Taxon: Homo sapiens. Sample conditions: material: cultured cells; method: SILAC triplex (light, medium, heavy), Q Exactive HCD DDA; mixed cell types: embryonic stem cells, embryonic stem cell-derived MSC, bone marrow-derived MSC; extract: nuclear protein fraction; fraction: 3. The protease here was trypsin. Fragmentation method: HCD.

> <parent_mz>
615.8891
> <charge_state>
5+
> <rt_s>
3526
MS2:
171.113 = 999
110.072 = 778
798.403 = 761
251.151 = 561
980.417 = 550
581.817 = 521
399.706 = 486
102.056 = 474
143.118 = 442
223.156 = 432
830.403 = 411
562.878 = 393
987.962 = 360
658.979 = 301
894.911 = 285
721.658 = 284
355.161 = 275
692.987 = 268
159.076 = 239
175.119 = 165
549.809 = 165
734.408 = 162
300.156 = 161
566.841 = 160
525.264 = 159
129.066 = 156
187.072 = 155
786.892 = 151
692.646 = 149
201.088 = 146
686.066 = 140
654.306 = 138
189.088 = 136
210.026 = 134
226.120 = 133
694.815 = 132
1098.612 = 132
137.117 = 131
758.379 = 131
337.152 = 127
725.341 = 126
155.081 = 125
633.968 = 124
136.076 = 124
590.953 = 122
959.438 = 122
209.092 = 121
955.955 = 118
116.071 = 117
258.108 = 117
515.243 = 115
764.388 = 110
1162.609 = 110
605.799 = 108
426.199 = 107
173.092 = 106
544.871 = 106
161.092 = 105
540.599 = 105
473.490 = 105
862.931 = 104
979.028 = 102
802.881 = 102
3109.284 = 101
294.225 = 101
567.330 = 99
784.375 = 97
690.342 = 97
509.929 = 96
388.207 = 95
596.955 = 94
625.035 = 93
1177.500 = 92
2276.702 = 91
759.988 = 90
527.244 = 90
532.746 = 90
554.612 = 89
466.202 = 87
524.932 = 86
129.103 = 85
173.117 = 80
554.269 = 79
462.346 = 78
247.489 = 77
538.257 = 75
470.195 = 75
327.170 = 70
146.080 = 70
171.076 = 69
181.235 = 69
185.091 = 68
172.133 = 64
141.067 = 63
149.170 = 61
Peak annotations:
- y(1), 175.119
- y(6), 798.403
- y(6)²⁺, 399.706
- y(10), 1162.609
- y(10)²⁺, 581.817
- y(10)³⁺, 388.207
- y(13)²⁺, 758.379
- y(14)²⁺, 786.892
- y(14)³⁺, 524.932
- y(15)²⁺, 830.403
- y(16)²⁺, 894.911
- y(16)³⁺, 596.955
- y(17)²⁺, 959.438
- y(18)²⁺, 987.962
- y(18)³⁺, 658.979
- y(19)³⁺, 692.646
- y(20)³⁺, 721.658
- y(22)³⁺, 784.375
- b(2), 171.113
- b(3), 300.156
- b(6), 525.264
- b(7), 654.306
- b(8), 725.341
- y(6)-CH4SO, 734.408
- y(10)-CH4SO, 1098.612
- y(10)-CH4SO²⁺, 549.809
- y(16)-CH4SO²⁺, 862.931
- y(18)-CH4SO²⁺, 955.955
- a(2), 143.118
- internal-GA, 129.066
- internal-TG-H2O, 141.067
- internal-PG, 155.081
- internal-TG, 159.076
- internal-TS-CO, 161.092
- internal-TS-H2O, 171.076
- internal-AT, 173.092
- internal-GE, 187.072
- internal-TS, 189.088
- internal-AE, 201.088
- internal-PGA, 226.120
- internal-GAE, 258.108
- internal-AEPG, 355.161
- internal-PGAEA, 426.199
- internal-PGAEAT, 527.244
- E immonium, 102.056
- H immonium, 110.072
- y(19)³⁺+i, 692.987
Top hit: VAEPGAEATSSTGEESGSEHPPAVPM(+15.99)HNKR - 0.99
PTMs: oxidation on M26 | Chemical formula: C126H199N39O49S | Neutral mass: 3074.409 Da | Order not fixed by the main ion series: V1-A2, P4-A6, T9-S10, S18-H20, P21-V24, P25-K29